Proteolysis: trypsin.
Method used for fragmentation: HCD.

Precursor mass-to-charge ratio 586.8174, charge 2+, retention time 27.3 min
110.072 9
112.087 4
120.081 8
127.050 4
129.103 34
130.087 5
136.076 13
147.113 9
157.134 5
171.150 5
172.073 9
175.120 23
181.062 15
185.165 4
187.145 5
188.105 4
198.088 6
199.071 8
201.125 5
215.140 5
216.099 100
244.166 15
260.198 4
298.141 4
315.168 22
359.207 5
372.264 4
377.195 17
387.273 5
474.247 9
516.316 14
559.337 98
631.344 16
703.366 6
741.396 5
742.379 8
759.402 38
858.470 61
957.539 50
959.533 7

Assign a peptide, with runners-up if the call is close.
SQVVQDELVR [99%]

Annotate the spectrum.
112.087 → imm. R-NH3
175.120 → y1
188.105 → a2
198.088 → b2-H2O
199.071 → b2-NH3
216.099 → b2
298.141 → b3-NH3
315.168 → b3
387.273 → y3
516.316 → y4
631.344 → y5
741.396 → y6-H2O
742.379 → y6-NH3
759.402 → y6
858.470 → y7
957.539 → y8

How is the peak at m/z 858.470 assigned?
m/z 858.470 is due to y7, that is, the last 7 residues (VQDELVR), charge 1+.

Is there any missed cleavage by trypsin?
None present.